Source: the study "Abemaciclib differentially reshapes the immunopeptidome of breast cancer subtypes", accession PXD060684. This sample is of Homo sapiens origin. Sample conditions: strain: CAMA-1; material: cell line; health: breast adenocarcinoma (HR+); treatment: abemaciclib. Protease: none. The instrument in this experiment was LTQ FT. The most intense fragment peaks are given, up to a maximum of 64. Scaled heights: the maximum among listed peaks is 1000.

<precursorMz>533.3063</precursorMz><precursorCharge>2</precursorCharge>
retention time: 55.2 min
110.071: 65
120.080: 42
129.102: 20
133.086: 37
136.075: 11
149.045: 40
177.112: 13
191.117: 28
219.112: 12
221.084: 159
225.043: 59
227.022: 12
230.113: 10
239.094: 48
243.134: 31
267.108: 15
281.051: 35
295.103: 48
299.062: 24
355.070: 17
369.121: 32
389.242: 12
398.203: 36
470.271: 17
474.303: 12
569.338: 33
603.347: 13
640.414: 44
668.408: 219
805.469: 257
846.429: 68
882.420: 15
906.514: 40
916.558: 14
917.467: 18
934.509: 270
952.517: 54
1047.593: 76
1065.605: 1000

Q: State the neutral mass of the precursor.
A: The value is 1064.598 Da, the product of (m/z − 1.00728) and 2.

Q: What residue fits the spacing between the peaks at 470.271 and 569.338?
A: Delta = 99.067; match: valine (V) (residue mass 99.068).

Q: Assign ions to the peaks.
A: [(1065.605, "p"), (934.509, "b8"), (805.469, "b7"), (668.408, "b6"), (110.071, "Imm-H"), (640.414, "a6"), (906.514, "a8"), (398.203, "y3"), (569.338, "b5"), (243.134, "y2-H2O"), (470.271, "b4")]

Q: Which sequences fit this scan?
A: RLAEVVHEL
ID confidence: 99%
Competing matches: nothing close
Likely interfering peptide: FADQEVRSL (2+), giving b2 219.112, y4 474.303, y5 603.347, y7 846.429, y8 917.467